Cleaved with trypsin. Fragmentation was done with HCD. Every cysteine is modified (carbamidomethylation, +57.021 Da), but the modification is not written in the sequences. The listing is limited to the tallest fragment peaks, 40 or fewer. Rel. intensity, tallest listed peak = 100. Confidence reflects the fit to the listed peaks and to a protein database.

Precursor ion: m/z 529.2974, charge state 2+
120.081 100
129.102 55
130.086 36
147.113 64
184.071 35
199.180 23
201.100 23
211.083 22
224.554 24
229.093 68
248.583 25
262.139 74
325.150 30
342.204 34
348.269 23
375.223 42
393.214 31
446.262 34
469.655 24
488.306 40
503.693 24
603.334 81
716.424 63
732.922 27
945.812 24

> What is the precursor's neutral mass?
By the relation M = (m/z − 1.00728) × 2, M is 1056.580 Da.

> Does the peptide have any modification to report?
Modifications to report: none.

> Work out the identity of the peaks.
ion	m/z
y(1)	147.113
y(2)	262.139
y(3)	375.223
y(4)	488.306
y(5)	603.334
y(6)	716.424
b(2)	229.093
y(1)-H2O	129.102
y(1)-NH3	130.086
b(2)-H2O	211.083
b(3)-NH3	325.150
a(2)	201.100
internal LID	342.204

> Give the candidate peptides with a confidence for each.
NNLIDILDK
Confidence: high, 99%

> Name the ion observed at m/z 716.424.
The peak at m/z 716.424 is y(6): the last 6 residues (IDILDK), charge 1+.

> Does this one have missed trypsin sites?
Missed cleavages: none.

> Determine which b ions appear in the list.
b2.

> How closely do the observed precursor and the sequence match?
The mass error is -1.2 ppm, as the calculated m/z is 529.2980.